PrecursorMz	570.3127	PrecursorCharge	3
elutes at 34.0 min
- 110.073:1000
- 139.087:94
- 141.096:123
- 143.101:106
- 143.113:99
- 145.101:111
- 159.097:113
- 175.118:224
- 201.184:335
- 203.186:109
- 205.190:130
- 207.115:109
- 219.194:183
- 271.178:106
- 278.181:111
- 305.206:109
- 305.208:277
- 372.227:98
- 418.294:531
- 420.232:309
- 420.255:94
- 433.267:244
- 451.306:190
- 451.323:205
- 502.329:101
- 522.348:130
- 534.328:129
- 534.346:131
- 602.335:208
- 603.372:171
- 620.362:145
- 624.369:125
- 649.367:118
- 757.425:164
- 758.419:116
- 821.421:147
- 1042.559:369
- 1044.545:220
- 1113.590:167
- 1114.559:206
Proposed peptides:
* (+304.21)-LHSFVGDDVFLR, probability 0.99
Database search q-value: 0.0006 | Protein match: Alpha-1,4 glucan phosphorylase (PYGL, A0ABI7WQR6) | Residues: 522-533 | Organism: Felis catus | Order taken from the database: S3-V5, G6-D7, V9-L11
Peak identities: 110.073 (imm. H); 418.294 (b1); 1042.559 (b7-H2O); 175.118 (y1); 821.421 (y7); 534.346 (y4); 624.369 (b3-H2O); 649.367 (y5); 278.181 (b2 2+); 271.178 (y2-NH3)

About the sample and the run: Sample source (organism): Felis catus. The sample: time: 7 days post-infection. The proteins were cleaved with trypsin. For these measurements the instrument was TripleTOF 5600.